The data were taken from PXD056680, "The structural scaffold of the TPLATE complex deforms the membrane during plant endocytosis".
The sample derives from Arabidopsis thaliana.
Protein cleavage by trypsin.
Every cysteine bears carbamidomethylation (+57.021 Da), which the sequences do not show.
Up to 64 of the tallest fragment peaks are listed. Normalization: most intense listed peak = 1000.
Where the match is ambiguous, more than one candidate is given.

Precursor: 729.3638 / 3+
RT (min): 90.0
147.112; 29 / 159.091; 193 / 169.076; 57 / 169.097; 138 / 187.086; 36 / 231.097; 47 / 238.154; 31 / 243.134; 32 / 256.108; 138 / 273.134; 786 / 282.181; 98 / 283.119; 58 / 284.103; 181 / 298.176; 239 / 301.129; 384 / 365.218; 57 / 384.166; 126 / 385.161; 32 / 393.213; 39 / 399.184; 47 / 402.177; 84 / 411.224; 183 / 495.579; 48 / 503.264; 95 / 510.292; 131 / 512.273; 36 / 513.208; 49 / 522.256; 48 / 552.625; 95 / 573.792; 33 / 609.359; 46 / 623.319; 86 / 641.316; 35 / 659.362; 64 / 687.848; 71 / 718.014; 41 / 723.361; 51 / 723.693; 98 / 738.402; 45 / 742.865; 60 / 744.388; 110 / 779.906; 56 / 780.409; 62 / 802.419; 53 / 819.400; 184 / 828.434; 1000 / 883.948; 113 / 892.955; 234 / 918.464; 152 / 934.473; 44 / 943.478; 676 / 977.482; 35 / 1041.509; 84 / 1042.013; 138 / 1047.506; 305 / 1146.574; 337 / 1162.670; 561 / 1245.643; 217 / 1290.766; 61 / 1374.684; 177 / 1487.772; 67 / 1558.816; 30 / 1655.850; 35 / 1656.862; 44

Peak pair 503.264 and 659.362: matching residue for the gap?
For a gap of 156.098, the match is arginine (R), with residue mass 156.101.

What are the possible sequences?
NWTEPALEVVEVCRPCVK 0.99

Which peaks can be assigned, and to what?
y1: 147.112
immonium W: 159.091
PA internal: 169.097
TE internal: 231.097
LE internal: 243.134
a2: 273.134
PAL internal: 282.181
b2-H2O: 283.119
b2-NH3: 284.103
b2: 301.129
b3-H2O: 384.166
TEPA internal: 399.184
b3: 402.177
EPAL internal: 411.224
y4: 503.264
PALEV internal: 510.292
b4-H2O: 513.208
y9 2+: 573.792
PALEVV internal: 609.359
y10 2+: 623.319
y5: 659.362
y11 2+: 687.848
precursor-H2O 3+: 723.361
precursor-NH3 3+: 723.693
y12 2+: 744.388
y13 2+: 779.906
y13 2+ isotope: 780.409
y6: 819.400
y14 2+: 828.434
y15-H2O 2+: 883.948
y15 2+: 892.955
y7: 918.464
y16-H2O 2+: 934.473
y16 2+: 943.478
y8: 1047.506
y9: 1146.574
y10: 1245.643
y11: 1374.684
y12: 1487.772
y13: 1558.816
y14: 1655.850
y14 isotope: 1656.862

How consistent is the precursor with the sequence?
Since the calculated m/z is 729.3626, the error works out to +1.6 ppm.

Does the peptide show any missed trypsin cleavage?
There are none.